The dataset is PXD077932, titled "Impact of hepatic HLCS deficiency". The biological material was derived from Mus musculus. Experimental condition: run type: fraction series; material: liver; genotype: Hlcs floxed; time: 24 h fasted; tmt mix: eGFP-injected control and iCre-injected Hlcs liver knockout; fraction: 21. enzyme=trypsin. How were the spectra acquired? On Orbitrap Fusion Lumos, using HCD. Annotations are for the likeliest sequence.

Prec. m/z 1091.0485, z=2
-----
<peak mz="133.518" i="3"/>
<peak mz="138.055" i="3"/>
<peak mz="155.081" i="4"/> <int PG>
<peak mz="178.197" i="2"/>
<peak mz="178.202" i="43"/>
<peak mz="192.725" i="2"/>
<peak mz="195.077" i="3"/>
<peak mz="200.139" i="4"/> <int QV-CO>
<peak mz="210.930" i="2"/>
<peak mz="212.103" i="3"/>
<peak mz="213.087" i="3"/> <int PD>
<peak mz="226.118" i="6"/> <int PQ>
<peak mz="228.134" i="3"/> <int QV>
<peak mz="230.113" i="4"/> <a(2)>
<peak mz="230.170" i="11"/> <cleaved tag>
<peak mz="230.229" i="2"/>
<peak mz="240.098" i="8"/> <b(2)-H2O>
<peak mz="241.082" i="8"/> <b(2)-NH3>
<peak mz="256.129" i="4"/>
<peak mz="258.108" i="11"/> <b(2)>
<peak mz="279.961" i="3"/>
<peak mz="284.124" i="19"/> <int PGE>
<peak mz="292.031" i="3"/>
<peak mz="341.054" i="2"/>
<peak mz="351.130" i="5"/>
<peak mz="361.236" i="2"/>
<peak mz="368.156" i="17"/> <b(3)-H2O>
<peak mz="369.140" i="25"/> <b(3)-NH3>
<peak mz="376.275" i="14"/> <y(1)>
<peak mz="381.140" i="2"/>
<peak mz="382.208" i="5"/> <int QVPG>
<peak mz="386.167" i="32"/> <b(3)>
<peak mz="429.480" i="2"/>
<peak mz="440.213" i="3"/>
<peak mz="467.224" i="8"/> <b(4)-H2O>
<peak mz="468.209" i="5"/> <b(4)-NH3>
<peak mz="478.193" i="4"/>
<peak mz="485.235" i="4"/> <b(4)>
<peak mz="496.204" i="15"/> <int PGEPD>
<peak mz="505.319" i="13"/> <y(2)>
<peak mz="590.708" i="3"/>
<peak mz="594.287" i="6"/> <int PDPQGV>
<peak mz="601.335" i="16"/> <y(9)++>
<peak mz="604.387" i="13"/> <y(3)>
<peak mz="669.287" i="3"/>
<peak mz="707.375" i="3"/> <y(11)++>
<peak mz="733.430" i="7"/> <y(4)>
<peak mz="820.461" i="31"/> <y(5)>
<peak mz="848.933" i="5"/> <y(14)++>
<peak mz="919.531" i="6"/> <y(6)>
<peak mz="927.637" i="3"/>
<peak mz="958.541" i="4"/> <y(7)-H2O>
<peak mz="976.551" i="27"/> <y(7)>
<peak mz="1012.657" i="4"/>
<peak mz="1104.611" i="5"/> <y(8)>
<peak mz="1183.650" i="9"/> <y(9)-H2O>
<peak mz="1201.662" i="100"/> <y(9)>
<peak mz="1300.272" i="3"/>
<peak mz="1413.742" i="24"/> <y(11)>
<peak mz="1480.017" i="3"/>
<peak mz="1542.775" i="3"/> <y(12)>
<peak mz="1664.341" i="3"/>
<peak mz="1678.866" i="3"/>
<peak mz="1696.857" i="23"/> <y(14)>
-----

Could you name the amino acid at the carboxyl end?
Lysine, K.

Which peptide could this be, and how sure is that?
QEQVPGEPDPQGVSEVEK(tmt)
Probability correct: 99%